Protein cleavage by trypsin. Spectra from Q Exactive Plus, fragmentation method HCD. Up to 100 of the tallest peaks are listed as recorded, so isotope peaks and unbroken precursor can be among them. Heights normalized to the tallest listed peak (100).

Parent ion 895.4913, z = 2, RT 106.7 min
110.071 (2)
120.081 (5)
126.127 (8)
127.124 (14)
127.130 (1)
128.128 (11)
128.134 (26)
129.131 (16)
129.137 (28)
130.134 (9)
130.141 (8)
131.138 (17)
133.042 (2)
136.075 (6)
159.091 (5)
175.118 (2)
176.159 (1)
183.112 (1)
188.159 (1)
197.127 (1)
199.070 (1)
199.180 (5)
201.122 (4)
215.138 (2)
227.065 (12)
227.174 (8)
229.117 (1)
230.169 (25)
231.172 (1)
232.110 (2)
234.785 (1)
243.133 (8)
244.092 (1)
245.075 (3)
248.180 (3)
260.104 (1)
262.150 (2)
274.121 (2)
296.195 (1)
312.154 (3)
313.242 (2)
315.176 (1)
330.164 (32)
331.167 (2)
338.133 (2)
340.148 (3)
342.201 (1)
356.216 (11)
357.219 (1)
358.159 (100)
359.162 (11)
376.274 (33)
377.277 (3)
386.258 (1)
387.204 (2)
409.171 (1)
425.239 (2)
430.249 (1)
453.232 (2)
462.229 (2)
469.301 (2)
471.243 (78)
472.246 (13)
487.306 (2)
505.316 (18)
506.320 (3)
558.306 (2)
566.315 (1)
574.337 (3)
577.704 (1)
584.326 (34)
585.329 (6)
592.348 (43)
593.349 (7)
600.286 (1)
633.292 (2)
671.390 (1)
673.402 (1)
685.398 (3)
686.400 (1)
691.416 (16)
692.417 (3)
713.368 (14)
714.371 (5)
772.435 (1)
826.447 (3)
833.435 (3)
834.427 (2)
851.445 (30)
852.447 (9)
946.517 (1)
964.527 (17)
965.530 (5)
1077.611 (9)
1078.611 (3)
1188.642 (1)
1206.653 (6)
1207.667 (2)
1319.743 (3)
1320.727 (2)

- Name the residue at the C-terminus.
  Lysine, written K.

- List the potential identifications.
  * (+42.01)-SDILLELLC(+57.02)VSEK(+229.16) (prob. 0.99)

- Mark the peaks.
  126.13: tag reporter, 127.12: tag reporter, 127.13: tag reporter, 128.13: tag reporter, 128.13: tag reporter, 129.13: tag reporter, 129.14: tag reporter, 130.13: tag reporter, 130.14: tag reporter, 131.14: tag reporter, 133.04: imm C(cam), 199.18: internal-IL-CO, 201.12: internal-DI-CO, 215.14: internal-LE-CO, 227.07: b2-H2O, 227.17: internal-IL, 229.12: internal-DI, 230.17: tag ion, 231.17: tag ion M+1, 232.11: internal-C(+57.02)V-CO, 243.13: internal-LE, 245.08: b2, 260.10: internal-C(+57.02)V, 274.12: internal-LC(+57.02), 330.16: a3, 331.17: a3 M+1, 340.15: b3-H2O, 342.20: internal-DIL, 356.22: internal-LLE, 357.22: internal-LLE M+1, 358.16: b3, 359.16: b3 M+1, 376.27: y1, 377.28: y1 M+1, 387.20: internal-LLC(+57.02), 453.23: b4-H2O, 469.30: internal-ILLE, 471.24: b4, 472.25: b4 M+1, 487.31: y2-H2O, 505.32: y2, 506.32: y2 M+1, 566.32: b5-H2O, 574.34: y3-H2O, 584.33: b5, 585.33: b5 M+1, 592.35: y3, 593.35: y3 M+1, 673.40: y4-H2O, 691.42: y4, 692.42: y4 M+1, 713.37: b6, 714.37: b6 M+1, 826.45: b7, 833.44: y5-H2O, 834.43: y5-NH3, 851.45: y5, 852.45: y5 M+1, 946.52: y6-H2O, 964.53: y6, 965.53: y6 M+1, 1077.61: y7, 1078.61: y7 M+1, 1188.64: y8-H2O, 1206.65: y8, 1207.67: y8 M+1, 1319.74: y9

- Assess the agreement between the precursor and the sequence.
  Calculation gives m/z 895.4946, hence an error of -3.7 ppm.

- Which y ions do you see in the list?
  y1, y2, y3, y4, y5, y6, y7, y8 and y9.

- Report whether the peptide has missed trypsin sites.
  It has none.